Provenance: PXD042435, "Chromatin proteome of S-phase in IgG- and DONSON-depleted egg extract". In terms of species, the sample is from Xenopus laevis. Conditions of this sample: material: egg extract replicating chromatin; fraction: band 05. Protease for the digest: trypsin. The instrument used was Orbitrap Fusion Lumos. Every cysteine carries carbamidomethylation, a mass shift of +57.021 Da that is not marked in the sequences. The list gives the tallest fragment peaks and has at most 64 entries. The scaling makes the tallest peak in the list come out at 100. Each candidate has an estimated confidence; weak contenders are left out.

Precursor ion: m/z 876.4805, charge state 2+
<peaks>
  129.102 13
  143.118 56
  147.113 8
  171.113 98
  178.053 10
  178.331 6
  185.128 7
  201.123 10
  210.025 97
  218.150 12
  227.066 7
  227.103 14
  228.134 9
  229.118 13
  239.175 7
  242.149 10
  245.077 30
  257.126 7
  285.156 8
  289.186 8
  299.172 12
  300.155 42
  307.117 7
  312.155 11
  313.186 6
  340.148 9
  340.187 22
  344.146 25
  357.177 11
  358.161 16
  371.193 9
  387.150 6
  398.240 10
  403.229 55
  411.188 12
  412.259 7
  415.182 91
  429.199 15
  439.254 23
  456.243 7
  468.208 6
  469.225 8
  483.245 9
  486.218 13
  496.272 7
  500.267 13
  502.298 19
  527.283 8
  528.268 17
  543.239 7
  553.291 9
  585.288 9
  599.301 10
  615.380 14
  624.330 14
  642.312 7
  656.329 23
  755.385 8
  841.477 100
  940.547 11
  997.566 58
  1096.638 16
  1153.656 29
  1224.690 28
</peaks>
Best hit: AVEDIAGVGVPELVNAAK
Confidence: 99%
Also possible: none
Modifications: none | Elemental formula: C77H130N20O26 | Monoisotopic mass: 1750.9465 Da | Cleavages seen: 15 of 17 | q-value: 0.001 | From protein: FA complementation group D2 L homeolog isoform X1 (fancd2.L, A0A1L8GP71) | Protein positions: 1192-1209 | Precursor neutral mass: 1750.946 Da | Order not shown by the fragments: A1-V2, P11-E12
Fragment assignments:
<peaks>
  129.102 13 y1-H2O
  143.118 56 a2
  147.113 8 y1
  171.113 98 b2
  178.053 10 unknown
  178.331 6 unknown
  185.128 7 int. IA
  201.123 10 y2-NH3
  210.025 97 unknown
  218.150 12 y2
  227.066 7 int. ED-H2O
  227.103 14 int. PE
  228.134 9 int. AGV
  229.118 13 int. VE
  239.175 7 unknown
  242.149 10 int. IAG
  245.077 30 int. ED
  257.126 7 int. NAA
  285.156 8 int. VNA
  289.186 8 y3
  299.172 12 unknown
  300.155 42 b3
  307.117 7 unknown
  312.155 11 unknown
  313.186 6 int. GVGV
  340.148 9 int. EDI-H2O
  340.187 22 int. PEL
  344.146 25 int. VED
  357.177 11 int. DIAG
  358.161 16 int. EDI
  371.193 9 unknown
  387.150 6 unknown
  398.240 10 int. LVNA
  403.229 55 y4
  411.188 12 unknown
  412.259 7 unknown
  415.182 91 b4
  429.199 15 int. EDIA
  439.254 23 int. VPEL
  456.243 7 int. ELVN
  468.208 6 unknown
  469.225 8 unknown
  483.245 9 unknown
  486.218 13 unknown
  496.272 7 unknown
  500.267 13 unknown
  502.298 19 y5
  527.283 8 unknown
  528.268 17 b5
  543.239 7 unknown
  553.291 9 unknown
  585.288 9 unknown
  599.301 10 b6
  615.380 14 y6
  624.330 14 int. PELVNA
  642.312 7 unknown
  656.329 23 b7
  755.385 8 unknown
  841.477 100 y8
  940.547 11 y9
  997.566 58 y10
  1096.638 16 y11
  1153.656 29 y12
  1224.690 28 y13
</peaks>